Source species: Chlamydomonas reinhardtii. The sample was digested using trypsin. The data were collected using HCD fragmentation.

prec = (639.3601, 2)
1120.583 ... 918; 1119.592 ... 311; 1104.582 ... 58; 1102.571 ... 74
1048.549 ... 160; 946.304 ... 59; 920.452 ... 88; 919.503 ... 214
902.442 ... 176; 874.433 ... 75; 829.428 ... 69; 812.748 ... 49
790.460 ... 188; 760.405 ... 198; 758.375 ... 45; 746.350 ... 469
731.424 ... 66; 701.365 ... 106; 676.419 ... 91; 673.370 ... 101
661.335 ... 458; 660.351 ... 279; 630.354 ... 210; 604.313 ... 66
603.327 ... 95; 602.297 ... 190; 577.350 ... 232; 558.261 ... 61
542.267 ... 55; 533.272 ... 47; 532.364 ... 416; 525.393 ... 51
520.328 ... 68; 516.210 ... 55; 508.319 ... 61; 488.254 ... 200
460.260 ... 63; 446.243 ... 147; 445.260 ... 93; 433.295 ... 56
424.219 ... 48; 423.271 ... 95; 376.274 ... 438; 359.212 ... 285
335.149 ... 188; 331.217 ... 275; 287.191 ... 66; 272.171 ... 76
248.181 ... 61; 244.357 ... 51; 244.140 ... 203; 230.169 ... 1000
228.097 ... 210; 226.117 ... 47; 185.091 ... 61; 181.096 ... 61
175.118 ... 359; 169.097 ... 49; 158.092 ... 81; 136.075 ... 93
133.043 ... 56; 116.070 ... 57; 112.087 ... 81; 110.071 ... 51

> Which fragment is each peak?
376.274 → y1
433.295 → y2
520.328 → y3
577.350 → y4
676.419 → y5
790.460 → y7
919.503 → y8
359.212 → b1
488.254 → b2
602.297 → b4
701.365 → b5
902.442 → b8
331.217 → a1
673.370 → a5
630.354 → parent-H2O++
230.169 → intact tag

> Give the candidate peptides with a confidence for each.
* [+229.1629]-EEGGVGSGK[+229.1629] [99%]

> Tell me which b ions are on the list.
b1, b2, b4, b5 and b8.

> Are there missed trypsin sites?
Zero missed sites.

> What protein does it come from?
Uncharacterized protein (CHLRE_01g022750v5, A0A2K3E663), residues 2179 to 2187.